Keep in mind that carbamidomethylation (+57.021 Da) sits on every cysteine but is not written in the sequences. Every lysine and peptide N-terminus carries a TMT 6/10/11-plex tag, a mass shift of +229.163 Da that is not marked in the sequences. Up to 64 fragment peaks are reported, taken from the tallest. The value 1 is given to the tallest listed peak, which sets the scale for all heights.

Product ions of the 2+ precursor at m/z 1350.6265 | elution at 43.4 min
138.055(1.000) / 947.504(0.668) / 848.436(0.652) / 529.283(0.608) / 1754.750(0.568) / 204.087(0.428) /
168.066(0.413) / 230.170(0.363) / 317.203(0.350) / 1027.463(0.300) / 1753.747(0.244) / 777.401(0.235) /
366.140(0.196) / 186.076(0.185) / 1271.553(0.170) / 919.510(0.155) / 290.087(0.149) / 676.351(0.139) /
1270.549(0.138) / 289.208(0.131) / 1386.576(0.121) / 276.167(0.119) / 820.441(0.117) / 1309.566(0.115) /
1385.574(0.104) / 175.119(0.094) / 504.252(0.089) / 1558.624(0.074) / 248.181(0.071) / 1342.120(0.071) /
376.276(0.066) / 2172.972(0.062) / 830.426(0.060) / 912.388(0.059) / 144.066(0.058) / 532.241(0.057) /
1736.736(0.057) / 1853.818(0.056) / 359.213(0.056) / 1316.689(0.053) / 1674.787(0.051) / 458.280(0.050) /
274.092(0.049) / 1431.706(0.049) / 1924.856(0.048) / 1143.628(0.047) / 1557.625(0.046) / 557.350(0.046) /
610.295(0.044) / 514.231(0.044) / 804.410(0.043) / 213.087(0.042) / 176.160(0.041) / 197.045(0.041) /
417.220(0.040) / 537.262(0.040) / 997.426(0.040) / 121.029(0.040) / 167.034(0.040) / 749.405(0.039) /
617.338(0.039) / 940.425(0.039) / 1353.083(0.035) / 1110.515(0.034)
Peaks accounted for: 175.119: y1 +R | 417.220: y4 +ANG | 504.252: y5 +S | 617.338: y6 +L | 940.425: y8 +YC | 1027.463: y9 +S | 1270.549: y11 +QD | 1385.574: y12 +D | 1557.625: y14 +GD | 1753.747: y16 +PV | 317.203: b1 +S | 529.283: b3 +PD | 676.351: b4 +F | 777.401: b5 +T | 848.436: b6 +A | 947.504: b7 +V | 1143.628: b9 +PV | 830.426: b6-H2O | 289.208: a1 | 749.405: a5 | 820.441: a6 | 919.510: a7 | 1342.120: prec-NH3²⁺ | 213.087: int. PD | 532.241: int. PDFTA | 230.170: cleaved tag | 1271.553: y11 13C | 1386.576: y12 13C | 1558.624: y14 13C
Best match: SPDFTAVPVGDDQDSYCLSANGR
Match probability: 0.99
Modifications: only the fixed ones
Formula: C111[13C]4H175N30[15N]O42S
Mass error: +1.8 ppm
Measured neutral mass: 2699.238 Da
Cleavage: one end was not made by the enzyme

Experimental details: The biological source of the sample is Mus musculus. Plasma from pre-diabetic NOD mice (a type 1 diabetes model) was profiled as whole depleted plasma and as plasma-derived extracellular vesicle fractions. The aim was to test whether parallel analysis increases proteome depth and helps find tissue-enriched proteins. Digestion protease: trypsin. Fragment spectra were generated by HCD and measured on Q Exactive HF.